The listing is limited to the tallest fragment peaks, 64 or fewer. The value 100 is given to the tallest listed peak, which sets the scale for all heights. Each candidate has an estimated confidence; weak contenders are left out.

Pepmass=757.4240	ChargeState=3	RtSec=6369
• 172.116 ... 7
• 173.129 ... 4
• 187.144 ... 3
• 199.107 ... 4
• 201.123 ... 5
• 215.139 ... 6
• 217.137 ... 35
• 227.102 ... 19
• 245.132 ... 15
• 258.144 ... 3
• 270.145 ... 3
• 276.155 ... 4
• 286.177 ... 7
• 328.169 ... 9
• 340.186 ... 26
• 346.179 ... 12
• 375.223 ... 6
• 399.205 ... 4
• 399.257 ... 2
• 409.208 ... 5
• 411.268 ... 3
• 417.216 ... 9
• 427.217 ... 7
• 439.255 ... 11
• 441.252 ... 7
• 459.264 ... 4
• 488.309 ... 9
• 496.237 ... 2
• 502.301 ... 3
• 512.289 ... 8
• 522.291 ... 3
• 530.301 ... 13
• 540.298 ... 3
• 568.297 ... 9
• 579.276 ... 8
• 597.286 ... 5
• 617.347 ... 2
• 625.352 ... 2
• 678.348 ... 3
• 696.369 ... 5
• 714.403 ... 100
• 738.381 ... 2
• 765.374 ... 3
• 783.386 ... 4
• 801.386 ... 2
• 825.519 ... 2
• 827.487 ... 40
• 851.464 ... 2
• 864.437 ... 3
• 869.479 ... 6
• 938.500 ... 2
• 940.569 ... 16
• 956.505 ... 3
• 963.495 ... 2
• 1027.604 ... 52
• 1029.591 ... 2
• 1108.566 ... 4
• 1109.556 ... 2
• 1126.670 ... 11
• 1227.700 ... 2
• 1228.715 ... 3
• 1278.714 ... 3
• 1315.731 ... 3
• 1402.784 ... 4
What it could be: {"MITLAPELSSTVSIIPELVEK": "99%"}
Modified residues: none | Precursor error: +0.5 ppm | Explained intensity: 82% | Cleavages seen: 15 of 20 | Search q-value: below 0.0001 | Protein: Amidohydrolase-related domain-containing protein (SMACR_03837, A0A8S9A6Q4) | Protein positions: 224-244 | Taxon: Sordaria macrospora | Measured neutral mass: 2269.250 Da | Order taken from the database: M1-I2, P6-L8, S10-T11, E20-K21
Matched peaks:
y2: 276.16
y3: 375.22
y4: 488.31
y5: 617.35
y6: 714.40
y7: 827.49
y8: 940.57
y9: 1027.60
y10: 1126.67
b2: 245.13
b3: 346.18
b4: 459.26
b5: 530.30
b8: 869.48
b9: 956.51
y2-18: 258.14
b3-18: 328.17
b4-18: 441.25
b5-18: 512.29
b7-18: 738.38
b8-18: 851.46
b9-18: 938.50
a2: 217.14
a5: 502.30
LS-28 internal: 173.13
IT-28 internal: 187.14
PE-28 internal: 199.11
LS internal: 201.12
IT internal: 215.14
PE internal: 227.10
TLA internal: 286.18
PEL internal: 340.19
ITLA internal: 399.26
PELS internal: 427.22
PELV internal: 439.26
PELVE internal: 568.30

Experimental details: Biological source: Sordaria macrospora. Cleavage enzyme: trypsin.